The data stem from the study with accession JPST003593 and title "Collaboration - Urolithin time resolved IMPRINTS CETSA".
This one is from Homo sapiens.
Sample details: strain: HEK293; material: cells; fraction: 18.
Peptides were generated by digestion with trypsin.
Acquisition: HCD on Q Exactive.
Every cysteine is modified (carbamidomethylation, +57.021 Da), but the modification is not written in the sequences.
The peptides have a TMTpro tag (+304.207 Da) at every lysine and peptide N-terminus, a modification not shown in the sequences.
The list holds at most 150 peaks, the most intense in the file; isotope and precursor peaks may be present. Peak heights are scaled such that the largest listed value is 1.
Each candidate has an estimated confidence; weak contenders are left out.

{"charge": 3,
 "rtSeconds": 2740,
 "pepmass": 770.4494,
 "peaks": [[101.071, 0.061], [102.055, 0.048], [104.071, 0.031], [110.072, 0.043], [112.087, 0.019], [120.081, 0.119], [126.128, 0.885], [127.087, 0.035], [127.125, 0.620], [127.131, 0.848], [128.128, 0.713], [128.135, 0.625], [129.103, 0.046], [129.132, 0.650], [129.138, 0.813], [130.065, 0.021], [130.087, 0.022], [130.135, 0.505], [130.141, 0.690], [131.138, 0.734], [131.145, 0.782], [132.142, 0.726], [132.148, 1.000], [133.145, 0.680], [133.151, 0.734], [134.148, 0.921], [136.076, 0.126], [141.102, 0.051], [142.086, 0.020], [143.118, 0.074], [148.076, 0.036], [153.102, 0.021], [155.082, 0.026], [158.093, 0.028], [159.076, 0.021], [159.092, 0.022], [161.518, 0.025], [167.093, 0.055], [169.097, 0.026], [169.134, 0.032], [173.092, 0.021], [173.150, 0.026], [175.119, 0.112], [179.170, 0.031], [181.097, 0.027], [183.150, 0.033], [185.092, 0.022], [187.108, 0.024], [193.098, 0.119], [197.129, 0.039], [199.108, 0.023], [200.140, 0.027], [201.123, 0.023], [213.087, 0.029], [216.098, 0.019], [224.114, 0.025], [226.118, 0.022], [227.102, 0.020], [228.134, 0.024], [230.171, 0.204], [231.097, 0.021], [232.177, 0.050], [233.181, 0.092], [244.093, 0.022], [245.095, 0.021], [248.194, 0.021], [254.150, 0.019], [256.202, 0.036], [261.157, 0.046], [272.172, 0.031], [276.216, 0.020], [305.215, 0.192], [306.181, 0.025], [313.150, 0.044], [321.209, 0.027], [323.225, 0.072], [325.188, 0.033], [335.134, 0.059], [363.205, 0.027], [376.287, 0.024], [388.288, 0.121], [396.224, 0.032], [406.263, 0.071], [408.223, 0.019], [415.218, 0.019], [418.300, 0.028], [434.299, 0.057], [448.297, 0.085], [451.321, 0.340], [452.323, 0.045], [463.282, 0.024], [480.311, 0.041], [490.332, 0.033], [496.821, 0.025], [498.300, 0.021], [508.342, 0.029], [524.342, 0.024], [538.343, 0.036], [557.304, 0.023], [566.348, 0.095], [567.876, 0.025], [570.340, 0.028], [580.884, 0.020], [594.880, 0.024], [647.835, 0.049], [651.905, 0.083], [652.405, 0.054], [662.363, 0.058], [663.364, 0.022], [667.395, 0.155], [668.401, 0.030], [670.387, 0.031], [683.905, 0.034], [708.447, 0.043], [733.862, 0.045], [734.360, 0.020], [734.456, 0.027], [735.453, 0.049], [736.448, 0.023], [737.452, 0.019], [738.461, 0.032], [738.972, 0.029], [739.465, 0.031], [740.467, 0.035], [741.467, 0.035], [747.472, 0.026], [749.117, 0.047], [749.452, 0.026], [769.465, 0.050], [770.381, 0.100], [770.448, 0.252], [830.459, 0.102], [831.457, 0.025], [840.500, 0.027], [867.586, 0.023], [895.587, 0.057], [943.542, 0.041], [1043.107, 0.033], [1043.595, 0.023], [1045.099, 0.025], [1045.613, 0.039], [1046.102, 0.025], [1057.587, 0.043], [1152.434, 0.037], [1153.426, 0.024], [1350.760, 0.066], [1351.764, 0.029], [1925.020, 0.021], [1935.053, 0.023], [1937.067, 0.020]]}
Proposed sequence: TGKPM[Oxidation]INLYTDK (firm)
Modifications: oxidation on M5 | Monoisotopic mass: 2308.3282 Da | Backbone bonds with an ion: 11 of 11 | Protein match: TATA-binding protein-associated factor 2N (TAF15, Q92804) | Taxon: Homo sapiens | Observed mass: 2308.326 Da | Order not shown by the fragments: none
Fragment matches: 126.13 (reporter), 127.13 (reporter), 127.13 (reporter), 128.13 (reporter), 128.14 (reporter), 129.13 (reporter), 129.14 (reporter), 130.14 (reporter), 130.14 (reporter), 131.14 (reporter), 131.15 (reporter), 132.14 (reporter), 132.15 (reporter), 133.15 (reporter), 133.15 (reporter), 134.15 (reporter), 136.08 (imm(Y)), 305.22 (intact tag), 406.26 (b1), 448.30 (b3++), 451.32 (y1), 452.32 (y1 13C), 463.28 (b2), 496.82 (b4++), 566.35 (y2), 570.34 (b5++), 667.40 (y3), 668.40 (y3 13C), 683.91 (b7++), 749.12 (parent-CH4SO+++), 749.45 (parent-CH4SO+++ 13C), 770.45 (parent+++), 830.46 (y4), 831.46 (y4 13C), 867.59 (a3), 895.59 (b3), 943.54 (y5), 1057.59 (y6), 1350.76 (y9-CH4SO), 1351.76 (y9-CH4SO 13C)